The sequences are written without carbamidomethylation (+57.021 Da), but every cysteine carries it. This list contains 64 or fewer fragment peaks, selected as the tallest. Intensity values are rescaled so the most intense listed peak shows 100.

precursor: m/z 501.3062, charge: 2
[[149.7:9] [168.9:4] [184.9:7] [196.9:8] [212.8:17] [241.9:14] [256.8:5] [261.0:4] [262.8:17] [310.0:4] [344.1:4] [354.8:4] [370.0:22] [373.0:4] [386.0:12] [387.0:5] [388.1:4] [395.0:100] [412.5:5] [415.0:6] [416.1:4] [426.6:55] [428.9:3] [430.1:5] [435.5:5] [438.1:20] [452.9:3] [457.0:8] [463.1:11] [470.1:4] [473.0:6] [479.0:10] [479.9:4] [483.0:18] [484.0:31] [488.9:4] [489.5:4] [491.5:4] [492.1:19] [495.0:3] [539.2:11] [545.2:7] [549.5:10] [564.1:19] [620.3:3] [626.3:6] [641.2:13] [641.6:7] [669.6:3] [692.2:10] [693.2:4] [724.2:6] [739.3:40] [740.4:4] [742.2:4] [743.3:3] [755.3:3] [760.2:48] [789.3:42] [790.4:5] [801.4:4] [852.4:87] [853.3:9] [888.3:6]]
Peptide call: KIPVTSLLM
Conf.: 0.98
Lower-ranked matches: nothing close
PTMs: none; Chemical formula: C46H84N10O12S; Error: -1.2 ppm; Explained intensity: 45%; Cleavages seen: 6 of 8; Order not fixed by the main ion series: K1-I2, P3-V4
Identified fragments:
149.7 y(1)
241.9 b(2)
262.8 y(2)
426.6 b(8)^2+
438.1 b(4)
463.1 y(4)
492.1 precursor-H2O^2+
539.2 b(5)
564.1 y(5)
626.3 b(6)
739.3 b(7)
740.4 b(7) isotope
742.2 y(7)-H2O
760.2 y(7)
852.4 b(8)
853.3 b(8) isotope

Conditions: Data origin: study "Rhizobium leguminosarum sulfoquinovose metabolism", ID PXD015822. Sample: Rhizobium cf. leguminosarum. Experimental condition: material: whole cell lysate; treatment: sulfoquinovose. The peptides come from proteins digested with trypsin. These are CID spectra acquired on LTQ Orbitrap Elite. Fragments were measured at unit resolution, so match them within 0.5 m/z.